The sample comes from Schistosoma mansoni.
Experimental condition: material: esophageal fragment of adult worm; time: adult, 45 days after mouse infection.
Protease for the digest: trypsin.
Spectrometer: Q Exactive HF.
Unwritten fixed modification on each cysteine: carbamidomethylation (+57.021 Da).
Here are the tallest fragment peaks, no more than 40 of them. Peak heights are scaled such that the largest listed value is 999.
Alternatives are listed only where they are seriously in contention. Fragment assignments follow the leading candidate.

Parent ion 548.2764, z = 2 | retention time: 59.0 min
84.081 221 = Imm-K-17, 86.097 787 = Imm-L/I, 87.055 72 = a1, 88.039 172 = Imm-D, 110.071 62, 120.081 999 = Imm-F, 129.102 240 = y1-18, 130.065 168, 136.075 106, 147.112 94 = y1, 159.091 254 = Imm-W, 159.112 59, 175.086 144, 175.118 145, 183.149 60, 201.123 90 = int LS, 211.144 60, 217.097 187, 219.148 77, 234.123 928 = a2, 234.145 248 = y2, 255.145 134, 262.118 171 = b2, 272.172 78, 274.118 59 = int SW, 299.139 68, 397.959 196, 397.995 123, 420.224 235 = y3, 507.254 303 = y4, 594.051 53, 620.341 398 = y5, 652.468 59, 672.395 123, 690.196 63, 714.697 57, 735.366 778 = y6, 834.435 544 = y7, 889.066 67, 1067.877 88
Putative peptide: NFVDLSWSK
Certainty: almost certain
Other possibilities: none in contention
Mods: none
Molecular formula: C51H74N12O15
Monoisotopic mass: 1094.5397 Da
Error: -1.3 ppm
Cleavages seen: 7 of 8
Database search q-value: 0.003
Precursor neutral mass: 1094.538 Da